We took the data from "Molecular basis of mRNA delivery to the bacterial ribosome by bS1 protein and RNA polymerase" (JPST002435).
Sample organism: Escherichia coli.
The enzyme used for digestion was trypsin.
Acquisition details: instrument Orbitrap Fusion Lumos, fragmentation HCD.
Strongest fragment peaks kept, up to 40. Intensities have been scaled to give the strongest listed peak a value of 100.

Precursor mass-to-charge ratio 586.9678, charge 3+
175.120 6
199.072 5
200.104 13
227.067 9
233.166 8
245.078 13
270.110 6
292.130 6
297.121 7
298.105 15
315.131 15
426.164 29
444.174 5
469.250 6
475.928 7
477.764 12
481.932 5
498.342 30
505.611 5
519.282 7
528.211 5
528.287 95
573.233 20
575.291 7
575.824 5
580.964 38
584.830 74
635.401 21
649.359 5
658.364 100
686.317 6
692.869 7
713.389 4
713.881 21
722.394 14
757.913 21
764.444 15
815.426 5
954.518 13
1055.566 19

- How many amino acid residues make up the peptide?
  The peptide has 14 residues.

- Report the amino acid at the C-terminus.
  R, that is, arginine.

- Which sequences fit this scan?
  EDAQFITW[+3.9949]EHPLIR [90%]

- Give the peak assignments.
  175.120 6 y1
199.072 5 ?
200.104 13 internal AQ
227.067 9 b2-H2O
233.166 8 ?
245.078 13 b2
270.110 6 ?
292.130 6 internal TW[+3.9949]
297.121 7 ?
298.105 15 b3-H2O
315.131 15 internal DAQ
426.164 29 b4-H2O
444.174 5 b4
469.250 6 y7-NH3++
475.928 7 ?
477.764 12 y7++
481.932 5 y11+++
498.342 30 y4
505.611 5 y12+++
519.282 7 y8-H2O++
528.211 5 ?
528.287 95 y8++
573.233 20 b5-H2O
575.291 7 ?
575.824 5 y9-H2O++
580.964 38 p-H2O+++
584.830 74 y9++
635.401 21 y5
649.359 5 y10-H2O++
658.364 100 y10++
686.317 6 b6-H2O
692.869 7 ?
713.389 4 y11-H2O++
713.881 21 y11-NH3++
722.394 14 y11++
757.913 21 y12++
764.444 15 y6
815.426 5 y13++
954.518 13 y7
1055.566 19 y8